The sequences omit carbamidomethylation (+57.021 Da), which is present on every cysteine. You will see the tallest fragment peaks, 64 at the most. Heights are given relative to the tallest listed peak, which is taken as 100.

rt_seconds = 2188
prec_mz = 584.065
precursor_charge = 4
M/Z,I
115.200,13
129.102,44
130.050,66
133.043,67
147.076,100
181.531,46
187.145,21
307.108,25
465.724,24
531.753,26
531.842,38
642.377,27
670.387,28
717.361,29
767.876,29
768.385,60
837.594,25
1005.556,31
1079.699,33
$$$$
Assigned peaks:
147.08 → y1
307.11 → y2
837.59 → b7
1079.70 → b9
130.05 → y1-NH3
531.84 → b9-NH3++
1005.56 → b20-NH3++
133.04 → Imm-C(cam)
Proposed peptides:
#1 KLLKLQLQNPPAIHGSGSGSCQ (prob. 0.60)
Neutral mass: 2332.231 Da

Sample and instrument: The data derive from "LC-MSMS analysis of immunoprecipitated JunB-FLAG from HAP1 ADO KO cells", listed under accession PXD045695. Sample: Homo sapiens. The sample: strain: HAP1; material: cells; genotype: ADO knockout, transfected with JUNB-FLAG plasmid; health: chronic myelogenous leukemia derived cell line; treatment: non-targeting control siRNA; dose: 25 nM siRNA; medium: IMDM; extract: JUNB-FLAG immunoprecipitation (Flag-Trap), Arg-C digest. Instrument = Orbitrap Eclipse; fragmentation = HCD.